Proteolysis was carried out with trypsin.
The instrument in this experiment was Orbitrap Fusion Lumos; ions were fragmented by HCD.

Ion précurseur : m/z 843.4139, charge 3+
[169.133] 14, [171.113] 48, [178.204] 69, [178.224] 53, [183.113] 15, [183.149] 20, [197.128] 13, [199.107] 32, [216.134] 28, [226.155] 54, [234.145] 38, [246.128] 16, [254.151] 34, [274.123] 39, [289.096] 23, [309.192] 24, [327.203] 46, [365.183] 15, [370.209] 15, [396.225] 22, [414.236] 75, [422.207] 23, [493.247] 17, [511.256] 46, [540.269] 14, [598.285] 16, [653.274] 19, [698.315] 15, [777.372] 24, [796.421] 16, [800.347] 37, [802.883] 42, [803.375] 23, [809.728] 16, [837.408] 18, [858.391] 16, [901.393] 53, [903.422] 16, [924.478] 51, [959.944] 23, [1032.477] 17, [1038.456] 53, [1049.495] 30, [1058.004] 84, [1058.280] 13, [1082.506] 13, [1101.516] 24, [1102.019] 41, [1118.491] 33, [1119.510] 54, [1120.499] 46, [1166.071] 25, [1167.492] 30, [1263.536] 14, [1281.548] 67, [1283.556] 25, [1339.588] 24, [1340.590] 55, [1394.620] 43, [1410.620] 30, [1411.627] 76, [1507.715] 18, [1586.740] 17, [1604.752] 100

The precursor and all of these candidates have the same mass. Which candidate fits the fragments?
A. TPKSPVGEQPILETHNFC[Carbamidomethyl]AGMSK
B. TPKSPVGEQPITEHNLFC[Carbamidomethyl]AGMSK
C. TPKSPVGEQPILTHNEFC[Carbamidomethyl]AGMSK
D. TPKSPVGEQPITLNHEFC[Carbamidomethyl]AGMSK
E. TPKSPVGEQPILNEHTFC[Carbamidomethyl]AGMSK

The answer is E. In terms of matched b and y ions, the counts are 19 for A, 18 for B, 19 for C, 18 for D and 22 for E.

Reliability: 99%
Annotated peaks: y14+ at 1604.752; y19++ at 1058.004; b4+ at 414.236; y11+ at 1281.548; internal-PK at 226.155; y8+ at 901.393; y9+ at 1038.456; b9+ at 924.478; a2+ at 171.113; b3+ at 327.203; y12+ at 1394.620; y14++ at 802.883; y20++ M+1 at 1102.019; y2+ at 234.145; y7+ at 800.347; internal-PVG at 254.151; b2+ at 199.107; y19-NH3++ at 1049.495; y10+ at 1167.492; y2-H2O+ at 216.134; b3-H2O+ at 309.192; y20++ at 1101.516; y4+ at 422.207; internal-C[Carbamidomethyl]AG at 289.096; y17++ at 959.944; b4-H2O+ at 396.225; y6+ at 653.274; y13+ at 1507.715; precursor-H2O+++ at 837.408; y5+ at 493.247; y14-H2O+ at 1586.740; y22+++ at 809.728; y15-NH3++ at 858.391; b8+ at 796.421; y3+ at 365.183; internal-PV-CO at 169.133; y11-H2O+ at 1263.536; internal-PV at 197.128